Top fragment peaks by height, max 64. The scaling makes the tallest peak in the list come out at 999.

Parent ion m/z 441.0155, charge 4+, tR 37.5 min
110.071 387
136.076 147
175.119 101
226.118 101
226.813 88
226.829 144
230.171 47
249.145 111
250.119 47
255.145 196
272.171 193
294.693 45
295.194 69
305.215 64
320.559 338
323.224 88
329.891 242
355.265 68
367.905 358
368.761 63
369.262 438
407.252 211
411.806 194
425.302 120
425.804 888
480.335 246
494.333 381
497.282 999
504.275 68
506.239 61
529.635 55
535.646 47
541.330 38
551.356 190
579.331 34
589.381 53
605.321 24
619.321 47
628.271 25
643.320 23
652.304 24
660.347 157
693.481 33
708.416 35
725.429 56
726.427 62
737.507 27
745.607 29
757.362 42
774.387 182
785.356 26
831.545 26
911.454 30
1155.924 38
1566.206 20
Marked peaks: y1 = 175.119, y2 = 272.171, y4 = 497.282, y4(2+) = 249.145, y5 = 660.347, y6 = 774.387, y7 = 911.454, b1(2+) = 369.262, b2(2+) = 425.804, b3(2+) = 494.333, b3(3+) = 329.891, b4(2+) = 551.356, b4(3+) = 367.905, y2-NH3 = 255.145, y5-NH3 = 643.320, y6-NH3 = 757.362, int(PQ) = 226.118, imm(H) = 110.071, imm(Y) = 136.076, whole tag = 305.215
Candidate: (tmtpro)-K(tmtpro)LHNYPQPR
Certainty: confident, 99%
Modifications: a TMTpro tag on the N-terminus and a TMTpro tag on K1
Elemental formula: C68[13C]14H131N19[15N]4O19
Theoretical neutral mass: 1760.0343 Da
Mass error: -0.8 ppm
Explained intensity: 67%
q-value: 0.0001
Observed mass: 1760.033 Da
Residues whose order the peaks leave open: P6-Q7

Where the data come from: The protease used was trypsin. The instrument used was Orbitrap Fusion Lumos.